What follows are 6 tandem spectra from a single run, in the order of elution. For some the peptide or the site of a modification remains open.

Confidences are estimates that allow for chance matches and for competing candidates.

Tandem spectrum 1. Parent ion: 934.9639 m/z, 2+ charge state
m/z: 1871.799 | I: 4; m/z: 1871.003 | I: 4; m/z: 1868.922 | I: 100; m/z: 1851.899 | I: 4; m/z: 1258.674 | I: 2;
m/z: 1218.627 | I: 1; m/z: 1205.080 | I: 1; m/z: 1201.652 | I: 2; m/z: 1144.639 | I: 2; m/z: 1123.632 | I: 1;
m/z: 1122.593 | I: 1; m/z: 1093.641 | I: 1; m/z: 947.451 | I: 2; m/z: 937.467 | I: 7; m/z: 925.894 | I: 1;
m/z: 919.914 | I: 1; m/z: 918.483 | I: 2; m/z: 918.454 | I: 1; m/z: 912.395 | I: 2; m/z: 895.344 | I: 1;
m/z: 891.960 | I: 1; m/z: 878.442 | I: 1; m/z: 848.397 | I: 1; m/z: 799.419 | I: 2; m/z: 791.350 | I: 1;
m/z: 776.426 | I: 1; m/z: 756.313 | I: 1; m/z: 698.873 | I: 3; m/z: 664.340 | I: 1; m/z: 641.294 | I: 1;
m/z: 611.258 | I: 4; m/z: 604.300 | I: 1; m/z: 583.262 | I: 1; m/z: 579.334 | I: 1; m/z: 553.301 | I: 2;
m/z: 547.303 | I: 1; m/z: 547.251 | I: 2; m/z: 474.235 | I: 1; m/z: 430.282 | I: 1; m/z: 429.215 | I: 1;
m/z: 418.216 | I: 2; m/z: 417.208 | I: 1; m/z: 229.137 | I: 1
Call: LC(+57.02)AEHGGPGVNLFVWGR
P(correct): 0.90
Chemical formula: C84H125N25O22S; Monoisotopic mass: 1867.9152 Da; Precursor error: -1.0 ppm; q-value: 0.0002; Protein: N-succinylarginine dihydrolase 2 (astB2, Q9A7W1); Organism: Caulobacter vibrioides
Marked peaks:
m/z: 1871.799 | I: 4 (n/a); m/z: 1871.003 | I: 4 (n/a); m/z: 1868.922 | I: 100 (prec); m/z: 1851.899 | I: 4 (n/a); m/z: 1258.674 | I: 2 (y12);
m/z: 1218.627 | I: 1 (n/a); m/z: 1205.080 | I: 1 (n/a); m/z: 1201.652 | I: 2 (y11); m/z: 1144.639 | I: 2 (y10); m/z: 1123.632 | I: 1 (n/a);
m/z: 1122.593 | I: 1 (n/a); m/z: 1093.641 | I: 1 (n/a); m/z: 947.451 | I: 2 (n/a); m/z: 937.467 | I: 7 (n/a); m/z: 925.894 | I: 1 (n/a);
m/z: 919.914 | I: 1 (n/a); m/z: 918.483 | I: 2 (n/a); m/z: 918.454 | I: 1 (n/a); m/z: 912.395 | I: 2 (n/a); m/z: 895.344 | I: 1 (n/a);
m/z: 891.960 | I: 1 (n/a); m/z: 878.442 | I: 1 (n/a); m/z: 848.397 | I: 1 (n/a); m/z: 799.419 | I: 2 (n/a); m/z: 791.350 | I: 1 (n/a);
m/z: 776.426 | I: 1 (n/a); m/z: 756.313 | I: 1 (n/a); m/z: 698.873 | I: 3 (n/a); m/z: 664.340 | I: 1 (n/a); m/z: 641.294 | I: 1 (n/a);
m/z: 611.258 | I: 4 (b5); m/z: 604.300 | I: 1 (n/a); m/z: 583.262 | I: 1 (n/a); m/z: 579.334 | I: 1 (n/a); m/z: 553.301 | I: 2 (n/a);
m/z: 547.303 | I: 1 (n/a); m/z: 547.251 | I: 2 (n/a); m/z: 474.235 | I: 1 (n/a); m/z: 430.282 | I: 1 (n/a); m/z: 429.215 | I: 1 (n/a);
m/z: 418.216 | I: 2 (y3); m/z: 417.208 | I: 1 (n/a); m/z: 229.137 | I: 1 (n/a)

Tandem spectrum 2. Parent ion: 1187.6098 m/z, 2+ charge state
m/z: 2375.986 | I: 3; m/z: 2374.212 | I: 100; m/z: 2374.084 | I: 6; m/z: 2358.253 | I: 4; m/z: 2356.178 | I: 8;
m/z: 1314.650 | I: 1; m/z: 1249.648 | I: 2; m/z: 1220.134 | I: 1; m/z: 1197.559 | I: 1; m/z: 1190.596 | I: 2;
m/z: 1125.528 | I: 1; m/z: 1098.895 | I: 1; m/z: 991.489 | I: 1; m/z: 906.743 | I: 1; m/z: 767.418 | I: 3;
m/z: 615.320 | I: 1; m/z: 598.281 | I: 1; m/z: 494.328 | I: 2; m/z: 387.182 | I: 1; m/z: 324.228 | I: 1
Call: APLIVTGDLNIAPGENDVWSHR
P(correct): 0.60
Next best: something unlisted 0.40
Marked peaks:
m/z: 2375.986 | I: 3 (n/a); m/z: 2374.212 | I: 100 (prec); m/z: 2374.084 | I: 6 (n/a); m/z: 2358.253 | I: 4 (n/a); m/z: 2356.178 | I: 8 (n/a);
m/z: 1314.650 | I: 1 (n/a); m/z: 1249.648 | I: 2 (n/a); m/z: 1220.134 | I: 1 (n/a); m/z: 1197.559 | I: 1 (n/a); m/z: 1190.596 | I: 2 (n/a);
m/z: 1125.528 | I: 1 (n/a); m/z: 1098.895 | I: 1 (n/a); m/z: 991.489 | I: 1 (n/a); m/z: 906.743 | I: 1 (n/a); m/z: 767.418 | I: 3 (b8);
m/z: 615.320 | I: 1 (n/a); m/z: 598.281 | I: 1 (n/a); m/z: 494.328 | I: 2 (b5); m/z: 387.182 | I: 1 (n/a); m/z: 324.228 | I: 1 (n/a)

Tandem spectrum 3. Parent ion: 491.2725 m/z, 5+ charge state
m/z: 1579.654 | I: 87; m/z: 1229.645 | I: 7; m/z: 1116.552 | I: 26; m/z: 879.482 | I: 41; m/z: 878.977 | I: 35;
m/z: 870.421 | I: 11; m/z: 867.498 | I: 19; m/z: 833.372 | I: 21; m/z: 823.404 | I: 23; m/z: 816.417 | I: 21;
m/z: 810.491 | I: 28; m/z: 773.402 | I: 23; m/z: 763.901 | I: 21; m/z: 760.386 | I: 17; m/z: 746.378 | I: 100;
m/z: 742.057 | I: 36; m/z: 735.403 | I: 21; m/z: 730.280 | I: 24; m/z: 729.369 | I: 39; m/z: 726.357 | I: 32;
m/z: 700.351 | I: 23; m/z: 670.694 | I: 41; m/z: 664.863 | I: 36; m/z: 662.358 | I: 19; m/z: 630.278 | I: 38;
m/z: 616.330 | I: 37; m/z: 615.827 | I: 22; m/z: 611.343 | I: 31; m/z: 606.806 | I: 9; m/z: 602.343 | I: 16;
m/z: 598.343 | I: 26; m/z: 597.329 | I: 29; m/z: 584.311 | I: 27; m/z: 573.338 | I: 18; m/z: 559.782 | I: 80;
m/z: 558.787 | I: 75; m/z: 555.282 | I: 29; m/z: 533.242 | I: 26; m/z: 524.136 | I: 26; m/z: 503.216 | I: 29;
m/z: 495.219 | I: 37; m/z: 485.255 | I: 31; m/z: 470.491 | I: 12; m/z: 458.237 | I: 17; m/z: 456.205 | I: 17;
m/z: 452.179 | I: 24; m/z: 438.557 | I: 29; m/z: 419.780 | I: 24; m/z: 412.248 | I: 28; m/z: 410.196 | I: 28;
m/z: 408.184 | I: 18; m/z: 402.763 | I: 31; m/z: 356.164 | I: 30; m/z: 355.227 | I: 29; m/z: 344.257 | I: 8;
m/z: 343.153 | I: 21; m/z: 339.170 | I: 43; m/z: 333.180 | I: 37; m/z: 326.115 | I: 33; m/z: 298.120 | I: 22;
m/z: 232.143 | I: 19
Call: VIAANAGVLVSEVIHVHERPEGR
P(correct): 0.90
Chemical formula: C107H178N34O32; Monoisotopic mass: 2451.3346 Da; Precursor error: -3.5 ppm; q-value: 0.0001; Protein: Diaminopimelate decarboxylase (lysA, A0A0H3C9G7); Organism: Caulobacter vibrioides
Marked peaks:
m/z: 1579.654 | I: 87 (n/a); m/z: 1229.645 | I: 7 (y10); m/z: 1116.552 | I: 26 (y9); m/z: 879.482 | I: 41 (y15++ isotope); m/z: 878.977 | I: 35 (y15++);
m/z: 870.421 | I: 11 (n/a); m/z: 867.498 | I: 19 (n/a); m/z: 833.372 | I: 21 (n/a); m/z: 823.404 | I: 23 (n/a); m/z: 816.417 | I: 21 (n/a);
m/z: 810.491 | I: 28 (n/a); m/z: 773.402 | I: 23 (n/a); m/z: 763.901 | I: 21 (y13-H2O++); m/z: 760.386 | I: 17 (n/a); m/z: 746.378 | I: 100 (n/a);
m/z: 742.057 | I: 36 (n/a); m/z: 735.403 | I: 21 (n/a); m/z: 730.280 | I: 24 (n/a); m/z: 729.369 | I: 39 (n/a); m/z: 726.357 | I: 32 (y6-NH3);
m/z: 700.351 | I: 23 (n/a); m/z: 670.694 | I: 41 (n/a); m/z: 664.863 | I: 36 (y11++); m/z: 662.358 | I: 19 (n/a); m/z: 630.278 | I: 38 (n/a);
m/z: 616.330 | I: 37 (n/a); m/z: 615.827 | I: 22 (n/a); m/z: 611.343 | I: 31 (n/a); m/z: 606.806 | I: 9 (y10-NH3++); m/z: 602.343 | I: 16 (n/a);
m/z: 598.343 | I: 26 (n/a); m/z: 597.329 | I: 29 (b7); m/z: 584.311 | I: 27 (n/a); m/z: 573.338 | I: 18 (n/a); m/z: 559.782 | I: 80 (n/a);
m/z: 558.787 | I: 75 (y9++); m/z: 555.282 | I: 29 (n/a); m/z: 533.242 | I: 26 (n/a); m/z: 524.136 | I: 26 (n/a); m/z: 503.216 | I: 29 (n/a);
m/z: 495.219 | I: 37 (n/a); m/z: 485.255 | I: 31 (n/a); m/z: 470.491 | I: 12 (n/a); m/z: 458.237 | I: 17 (y4); m/z: 456.205 | I: 17 (n/a);
m/z: 452.179 | I: 24 (n/a); m/z: 438.557 | I: 29 (n/a); m/z: 419.780 | I: 24 (n/a); m/z: 412.248 | I: 28 (n/a); m/z: 410.196 | I: 28 (n/a);
m/z: 408.184 | I: 18 (n/a); m/z: 402.763 | I: 31 (n/a); m/z: 356.164 | I: 30 (n/a); m/z: 355.227 | I: 29 (n/a); m/z: 344.257 | I: 8 (n/a);
m/z: 343.153 | I: 21 (n/a); m/z: 339.170 | I: 43 (n/a); m/z: 333.180 | I: 37 (n/a); m/z: 326.115 | I: 33 (n/a); m/z: 298.120 | I: 22 (n/a);
m/z: 232.143 | I: 19 (y2)

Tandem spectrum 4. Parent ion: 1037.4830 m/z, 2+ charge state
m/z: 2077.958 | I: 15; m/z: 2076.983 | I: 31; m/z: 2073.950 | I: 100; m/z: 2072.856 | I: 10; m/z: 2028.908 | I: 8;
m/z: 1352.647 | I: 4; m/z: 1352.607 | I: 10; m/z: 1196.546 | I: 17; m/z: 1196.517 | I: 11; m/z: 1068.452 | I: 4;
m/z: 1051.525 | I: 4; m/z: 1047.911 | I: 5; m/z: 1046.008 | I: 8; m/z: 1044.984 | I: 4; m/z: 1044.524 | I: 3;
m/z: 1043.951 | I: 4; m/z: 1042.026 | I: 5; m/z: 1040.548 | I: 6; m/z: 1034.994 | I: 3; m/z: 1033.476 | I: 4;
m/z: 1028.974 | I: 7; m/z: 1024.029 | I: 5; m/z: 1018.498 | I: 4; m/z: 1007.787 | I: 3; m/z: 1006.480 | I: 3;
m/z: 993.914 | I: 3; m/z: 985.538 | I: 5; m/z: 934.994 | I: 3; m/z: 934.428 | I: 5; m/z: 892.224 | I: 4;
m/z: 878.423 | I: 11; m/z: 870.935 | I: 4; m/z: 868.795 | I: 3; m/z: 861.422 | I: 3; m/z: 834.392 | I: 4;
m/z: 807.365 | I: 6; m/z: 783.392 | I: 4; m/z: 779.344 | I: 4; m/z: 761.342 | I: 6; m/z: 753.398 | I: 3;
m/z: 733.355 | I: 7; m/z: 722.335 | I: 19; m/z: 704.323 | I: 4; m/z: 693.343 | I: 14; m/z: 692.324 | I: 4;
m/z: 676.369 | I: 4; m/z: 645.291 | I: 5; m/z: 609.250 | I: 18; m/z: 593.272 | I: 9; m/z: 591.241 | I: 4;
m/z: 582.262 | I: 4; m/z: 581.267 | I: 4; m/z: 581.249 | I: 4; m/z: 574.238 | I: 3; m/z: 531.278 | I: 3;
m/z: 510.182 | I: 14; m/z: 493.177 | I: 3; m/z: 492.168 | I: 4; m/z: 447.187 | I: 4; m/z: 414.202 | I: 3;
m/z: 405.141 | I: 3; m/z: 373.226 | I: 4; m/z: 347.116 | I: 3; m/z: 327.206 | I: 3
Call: SSDGYVIGVGANFDVSEAMR
P(correct): 0.90
Chemical formula: C88H136N24O32S; Monoisotopic mass: 2072.9473 Da; Precursor error: +2.0 ppm; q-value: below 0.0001; Protein: Beta-barrel porin type 2 (CCNA_00162, A0A0H3C3X1); Organism: Caulobacter vibrioides
Marked peaks:
m/z: 2077.958 | I: 15 (n/a); m/z: 2076.983 | I: 31 (n/a); m/z: 2073.950 | I: 100 (prec); m/z: 2072.856 | I: 10 (n/a); m/z: 2028.908 | I: 8 (n/a);
m/z: 1352.647 | I: 4 (n/a); m/z: 1352.607 | I: 10 (y13); m/z: 1196.546 | I: 17 (y11); m/z: 1196.517 | I: 11 (n/a); m/z: 1068.452 | I: 4 (n/a);
m/z: 1051.525 | I: 4 (n/a); m/z: 1047.911 | I: 5 (n/a); m/z: 1046.008 | I: 8 (n/a); m/z: 1044.984 | I: 4 (n/a); m/z: 1044.524 | I: 3 (n/a);
m/z: 1043.951 | I: 4 (n/a); m/z: 1042.026 | I: 5 (n/a); m/z: 1040.548 | I: 6 (n/a); m/z: 1034.994 | I: 3 (n/a); m/z: 1033.476 | I: 4 (n/a);
m/z: 1028.974 | I: 7 (prec-NH3++); m/z: 1024.029 | I: 5 (n/a); m/z: 1018.498 | I: 4 (n/a); m/z: 1007.787 | I: 3 (n/a); m/z: 1006.480 | I: 3 (b11);
m/z: 993.914 | I: 3 (n/a); m/z: 985.538 | I: 5 (n/a); m/z: 934.994 | I: 3 (n/a); m/z: 934.428 | I: 5 (n/a); m/z: 892.224 | I: 4 (n/a);
m/z: 878.423 | I: 11 (b9); m/z: 870.935 | I: 4 (n/a); m/z: 868.795 | I: 3 (n/a); m/z: 861.422 | I: 3 (n/a); m/z: 834.392 | I: 4 (n/a);
m/z: 807.365 | I: 6 (y7); m/z: 783.392 | I: 4 (n/a); m/z: 779.344 | I: 4 (b8); m/z: 761.342 | I: 6 (b8-H2O); m/z: 753.398 | I: 3 (n/a);
m/z: 733.355 | I: 7 (y14++); m/z: 722.335 | I: 19 (b7); m/z: 704.323 | I: 4 (b7-H2O); m/z: 693.343 | I: 14 (n/a); m/z: 692.324 | I: 4 (n/a);
m/z: 676.369 | I: 4 (n/a); m/z: 645.291 | I: 5 (n/a); m/z: 609.250 | I: 18 (b6); m/z: 593.272 | I: 9 (y5); m/z: 591.241 | I: 4 (b6-H2O);
m/z: 582.262 | I: 4 (n/a); m/z: 581.267 | I: 4 (n/a); m/z: 581.249 | I: 4 (n/a); m/z: 574.238 | I: 3 (n/a); m/z: 531.278 | I: 3 (n/a);
m/z: 510.182 | I: 14 (b5); m/z: 493.177 | I: 3 (n/a); m/z: 492.168 | I: 4 (b5-H2O); m/z: 447.187 | I: 4 (n/a); m/z: 414.202 | I: 3 (n/a);
m/z: 405.141 | I: 3 (n/a); m/z: 373.226 | I: 4 (n/a); m/z: 347.116 | I: 3 (b4); m/z: 327.206 | I: 3 (n/a)

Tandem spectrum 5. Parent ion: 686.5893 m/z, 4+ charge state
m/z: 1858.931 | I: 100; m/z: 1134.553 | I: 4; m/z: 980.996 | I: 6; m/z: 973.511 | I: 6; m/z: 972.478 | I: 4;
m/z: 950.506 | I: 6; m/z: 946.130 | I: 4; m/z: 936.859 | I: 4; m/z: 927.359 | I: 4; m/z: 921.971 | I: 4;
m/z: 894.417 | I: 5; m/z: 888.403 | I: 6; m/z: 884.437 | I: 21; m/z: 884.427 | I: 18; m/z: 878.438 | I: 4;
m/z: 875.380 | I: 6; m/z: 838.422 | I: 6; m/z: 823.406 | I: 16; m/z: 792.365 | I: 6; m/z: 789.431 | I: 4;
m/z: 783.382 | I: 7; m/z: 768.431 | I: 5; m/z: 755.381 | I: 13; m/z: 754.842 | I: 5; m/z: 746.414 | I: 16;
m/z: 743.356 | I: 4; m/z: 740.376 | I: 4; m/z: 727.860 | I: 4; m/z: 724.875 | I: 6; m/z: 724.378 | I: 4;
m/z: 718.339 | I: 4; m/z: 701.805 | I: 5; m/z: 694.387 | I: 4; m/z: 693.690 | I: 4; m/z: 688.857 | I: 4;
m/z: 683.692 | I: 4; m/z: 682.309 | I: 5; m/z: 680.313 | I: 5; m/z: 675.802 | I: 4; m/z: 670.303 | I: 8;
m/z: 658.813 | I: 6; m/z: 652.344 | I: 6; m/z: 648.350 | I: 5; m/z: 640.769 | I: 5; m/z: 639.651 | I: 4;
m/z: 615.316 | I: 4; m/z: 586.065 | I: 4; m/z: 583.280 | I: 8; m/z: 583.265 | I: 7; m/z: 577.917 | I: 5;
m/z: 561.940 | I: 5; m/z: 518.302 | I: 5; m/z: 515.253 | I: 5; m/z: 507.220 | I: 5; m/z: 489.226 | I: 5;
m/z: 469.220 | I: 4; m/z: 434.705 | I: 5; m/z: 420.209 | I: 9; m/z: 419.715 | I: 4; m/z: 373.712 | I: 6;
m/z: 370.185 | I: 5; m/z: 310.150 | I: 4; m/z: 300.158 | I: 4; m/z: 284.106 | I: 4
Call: MTHVNSLTPSDITSAVDDIVENTKR
P(correct): 0.90
Chemical formula: C114H191N33O43S; Monoisotopic mass: 2742.3494 Da; Precursor error: -7.8 ppm; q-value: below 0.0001; Protein: DUF883 domain-containing protein (CCNA_03579, A0A0H3CDR1); Organism: Caulobacter vibrioides
Marked peaks:
m/z: 1858.931 | I: 100 (n/a); m/z: 1134.553 | I: 4 (n/a); m/z: 980.996 | I: 6 (y18++); m/z: 973.511 | I: 6 (n/a); m/z: 972.478 | I: 4 (y18-NH3++);
m/z: 950.506 | I: 6 (n/a); m/z: 946.130 | I: 4 (n/a); m/z: 936.859 | I: 4 (n/a); m/z: 927.359 | I: 4 (n/a); m/z: 921.971 | I: 4 (y17-NH3++);
m/z: 894.417 | I: 5 (n/a); m/z: 888.403 | I: 6 (n/a); m/z: 884.437 | I: 21 (n/a); m/z: 884.427 | I: 18 (b8); m/z: 878.438 | I: 4 (n/a);
m/z: 875.380 | I: 6 (n/a); m/z: 838.422 | I: 6 (y15++); m/z: 823.406 | I: 16 (n/a); m/z: 792.365 | I: 6 (n/a); m/z: 789.431 | I: 4 (n/a);
m/z: 783.382 | I: 7 (b7); m/z: 768.431 | I: 5 (n/a); m/z: 755.381 | I: 13 (a7); m/z: 754.842 | I: 5 (n/a); m/z: 746.414 | I: 16 (y6);
m/z: 743.356 | I: 4 (n/a); m/z: 740.376 | I: 4 (n/a); m/z: 727.860 | I: 4 (n/a); m/z: 724.875 | I: 6 (y13++ isotope); m/z: 724.378 | I: 4 (y13++);
m/z: 718.339 | I: 4 (n/a); m/z: 701.805 | I: 5 (n/a); m/z: 694.387 | I: 4 (n/a); m/z: 693.690 | I: 4 (n/a); m/z: 688.857 | I: 4 (n/a);
m/z: 683.692 | I: 4 (n/a); m/z: 682.309 | I: 5 (n/a); m/z: 680.313 | I: 5 (n/a); m/z: 675.802 | I: 4 (n/a); m/z: 670.303 | I: 8 (b6);
m/z: 658.813 | I: 6 (n/a); m/z: 652.344 | I: 6 (n/a); m/z: 648.350 | I: 5 (n/a); m/z: 640.769 | I: 5 (n/a); m/z: 639.651 | I: 4 (n/a);
m/z: 615.316 | I: 4 (n/a); m/z: 586.065 | I: 4 (n/a); m/z: 583.280 | I: 8 (n/a); m/z: 583.265 | I: 7 (b5); m/z: 577.917 | I: 5 (n/a);
m/z: 561.940 | I: 5 (n/a); m/z: 518.302 | I: 5 (y4); m/z: 515.253 | I: 5 (n/a); m/z: 507.220 | I: 5 (n/a); m/z: 489.226 | I: 5 (n/a);
m/z: 469.220 | I: 4 (b4); m/z: 434.705 | I: 5 (n/a); m/z: 420.209 | I: 9 (n/a); m/z: 419.715 | I: 4 (n/a); m/z: 373.712 | I: 6 (y6++);
m/z: 370.185 | I: 5 (n/a); m/z: 310.150 | I: 4 (n/a); m/z: 300.158 | I: 4 (n/a); m/z: 284.106 | I: 4 (n/a)

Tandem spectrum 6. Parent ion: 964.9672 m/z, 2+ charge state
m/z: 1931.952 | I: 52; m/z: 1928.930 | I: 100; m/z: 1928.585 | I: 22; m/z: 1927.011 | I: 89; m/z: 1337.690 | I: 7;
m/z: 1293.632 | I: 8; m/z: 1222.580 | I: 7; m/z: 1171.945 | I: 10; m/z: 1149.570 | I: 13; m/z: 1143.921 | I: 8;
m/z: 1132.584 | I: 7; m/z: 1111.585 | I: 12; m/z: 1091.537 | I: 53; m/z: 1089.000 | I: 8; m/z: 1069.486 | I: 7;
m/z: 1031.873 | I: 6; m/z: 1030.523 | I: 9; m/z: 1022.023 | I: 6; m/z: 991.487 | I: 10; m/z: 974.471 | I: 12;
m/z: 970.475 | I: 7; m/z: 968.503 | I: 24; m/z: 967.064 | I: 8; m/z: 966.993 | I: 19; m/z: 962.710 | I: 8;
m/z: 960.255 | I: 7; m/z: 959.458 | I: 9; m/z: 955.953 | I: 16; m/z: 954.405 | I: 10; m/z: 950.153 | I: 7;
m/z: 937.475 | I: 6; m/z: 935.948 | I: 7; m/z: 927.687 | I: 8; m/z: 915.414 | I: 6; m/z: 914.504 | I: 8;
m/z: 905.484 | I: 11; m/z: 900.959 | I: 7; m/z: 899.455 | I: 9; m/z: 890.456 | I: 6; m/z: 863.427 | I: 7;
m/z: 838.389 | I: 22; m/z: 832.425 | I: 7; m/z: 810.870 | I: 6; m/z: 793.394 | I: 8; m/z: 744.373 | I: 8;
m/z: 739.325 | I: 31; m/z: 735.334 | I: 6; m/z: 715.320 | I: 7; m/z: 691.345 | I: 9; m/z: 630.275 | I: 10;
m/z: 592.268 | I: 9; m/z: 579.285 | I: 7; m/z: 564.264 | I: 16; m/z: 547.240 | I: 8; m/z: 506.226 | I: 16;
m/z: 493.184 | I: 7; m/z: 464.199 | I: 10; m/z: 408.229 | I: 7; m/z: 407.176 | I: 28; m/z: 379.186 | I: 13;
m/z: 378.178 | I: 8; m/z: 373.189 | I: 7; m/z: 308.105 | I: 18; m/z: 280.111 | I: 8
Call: C(+57.02)FVGGAFVGEITLAEC(+57.02)AK
P(correct): 0.99
Chemical formula: C85H133N21O26S2; Monoisotopic mass: 1927.9172 Da; Precursor error: +1.4 ppm; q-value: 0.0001; Protein: Uncharacterized protein (CCNA_01533, A0A0H3C7L3); Organism: Caulobacter vibrioides
Marked peaks:
m/z: 1931.952 | I: 52 (n/a); m/z: 1928.930 | I: 100 (prec); m/z: 1928.585 | I: 22 (n/a); m/z: 1927.011 | I: 89 (n/a); m/z: 1337.690 | I: 7 (y12);
m/z: 1293.632 | I: 8 (n/a); m/z: 1222.580 | I: 7 (n/a); m/z: 1171.945 | I: 10 (n/a); m/z: 1149.570 | I: 13 (n/a); m/z: 1143.921 | I: 8 (n/a);
m/z: 1132.584 | I: 7 (n/a); m/z: 1111.585 | I: 12 (n/a); m/z: 1091.537 | I: 53 (y10); m/z: 1089.000 | I: 8 (n/a); m/z: 1069.486 | I: 7 (n/a);
m/z: 1031.873 | I: 6 (n/a); m/z: 1030.523 | I: 9 (n/a); m/z: 1022.023 | I: 6 (n/a); m/z: 991.487 | I: 10 (n/a); m/z: 974.471 | I: 12 (n/a);
m/z: 970.475 | I: 7 (n/a); m/z: 968.503 | I: 24 (n/a); m/z: 967.064 | I: 8 (n/a); m/z: 966.993 | I: 19 (n/a); m/z: 962.710 | I: 8 (n/a);
m/z: 960.255 | I: 7 (n/a); m/z: 959.458 | I: 9 (n/a); m/z: 955.953 | I: 16 (prec-H2O++); m/z: 954.405 | I: 10 (n/a); m/z: 950.153 | I: 7 (n/a);
m/z: 937.475 | I: 6 (n/a); m/z: 935.948 | I: 7 (n/a); m/z: 927.687 | I: 8 (n/a); m/z: 915.414 | I: 6 (n/a); m/z: 914.504 | I: 8 (n/a);
m/z: 905.484 | I: 11 (y8); m/z: 900.959 | I: 7 (n/a); m/z: 899.455 | I: 9 (n/a); m/z: 890.456 | I: 6 (n/a); m/z: 863.427 | I: 7 (n/a);
m/z: 838.389 | I: 22 (b8); m/z: 832.425 | I: 7 (n/a); m/z: 810.870 | I: 6 (n/a); m/z: 793.394 | I: 8 (n/a); m/z: 744.373 | I: 8 (n/a);
m/z: 739.325 | I: 31 (b7); m/z: 735.334 | I: 6 (n/a); m/z: 715.320 | I: 7 (n/a); m/z: 691.345 | I: 9 (y6); m/z: 630.275 | I: 10 (n/a);
m/z: 592.268 | I: 9 (n/a); m/z: 579.285 | I: 7 (n/a); m/z: 564.264 | I: 16 (n/a); m/z: 547.240 | I: 8 (n/a); m/z: 506.226 | I: 16 (n/a);
m/z: 493.184 | I: 7 (n/a); m/z: 464.199 | I: 10 (b4); m/z: 408.229 | I: 7 (n/a); m/z: 407.176 | I: 28 (b3); m/z: 379.186 | I: 13 (a3);
m/z: 378.178 | I: 8 (y3); m/z: 373.189 | I: 7 (n/a); m/z: 308.105 | I: 18 (b2); m/z: 280.111 | I: 8 (a2)

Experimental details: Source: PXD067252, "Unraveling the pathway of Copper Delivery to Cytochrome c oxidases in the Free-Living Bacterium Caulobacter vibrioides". The sample analysed here came from Caulobacter vibrioides NA1000. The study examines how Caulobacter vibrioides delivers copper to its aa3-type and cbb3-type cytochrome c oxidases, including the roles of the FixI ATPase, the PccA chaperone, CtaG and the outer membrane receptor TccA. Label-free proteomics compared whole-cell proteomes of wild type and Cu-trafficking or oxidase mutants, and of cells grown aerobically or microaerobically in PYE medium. Sample details: strain: NA1000; material: whole cells. Proteins were proteolysed with trypsin. Analysis was carried out on timsTOF Pro.